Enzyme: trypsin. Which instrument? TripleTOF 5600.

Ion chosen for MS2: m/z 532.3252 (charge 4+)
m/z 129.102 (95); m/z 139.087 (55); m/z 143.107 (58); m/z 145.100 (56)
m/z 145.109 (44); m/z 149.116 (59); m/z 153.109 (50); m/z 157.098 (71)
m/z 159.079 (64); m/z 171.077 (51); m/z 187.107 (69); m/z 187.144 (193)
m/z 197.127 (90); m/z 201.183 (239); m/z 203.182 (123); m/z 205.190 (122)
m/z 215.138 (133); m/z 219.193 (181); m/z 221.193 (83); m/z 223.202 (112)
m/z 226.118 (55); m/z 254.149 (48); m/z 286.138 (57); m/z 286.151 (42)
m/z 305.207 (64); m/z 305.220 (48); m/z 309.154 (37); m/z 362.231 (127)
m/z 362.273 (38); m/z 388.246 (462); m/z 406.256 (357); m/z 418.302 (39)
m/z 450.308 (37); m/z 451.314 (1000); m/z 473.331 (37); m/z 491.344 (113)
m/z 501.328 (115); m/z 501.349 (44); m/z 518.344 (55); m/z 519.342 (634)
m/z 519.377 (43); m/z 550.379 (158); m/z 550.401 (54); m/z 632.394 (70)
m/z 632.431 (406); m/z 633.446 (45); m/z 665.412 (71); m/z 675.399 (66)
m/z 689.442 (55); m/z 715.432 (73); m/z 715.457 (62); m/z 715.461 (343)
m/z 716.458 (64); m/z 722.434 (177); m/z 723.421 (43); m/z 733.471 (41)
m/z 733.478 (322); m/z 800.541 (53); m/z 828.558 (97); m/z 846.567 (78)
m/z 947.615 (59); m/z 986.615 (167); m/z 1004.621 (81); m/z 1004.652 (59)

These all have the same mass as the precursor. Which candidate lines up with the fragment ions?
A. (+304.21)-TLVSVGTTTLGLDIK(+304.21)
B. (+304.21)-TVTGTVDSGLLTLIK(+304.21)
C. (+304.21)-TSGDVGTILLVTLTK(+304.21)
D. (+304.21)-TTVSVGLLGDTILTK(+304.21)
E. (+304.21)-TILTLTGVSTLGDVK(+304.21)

Candidate E, (+304.21)-TILTLTGVSTLGDVK(+304.21). Matched b and y ions per candidate: 3 for A, 3 for B, 2 for C, 2 for D and 11 for E.

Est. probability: 0.99
Ions assigned:
451.31: y1
519.34: b2
632.43: b3
406.26: b1
715.46: b4-H2O
733.48: b4
187.14: internal-LT-CO
722.43: y4
986.62: b7-H2O
550.38: y2
215.14: internal-LT
501.33: b2-H2O
491.34: a2
828.56: b5-H2O
129.10: internal-GV-CO
197.13: internal-LT-H2O
1004.62: b7
846.57: b5
157.10: internal-GV
665.41: y3
187.11: internal-VS
716.46: b4-H2O iso1
947.62: b6
286.14: internal-LGD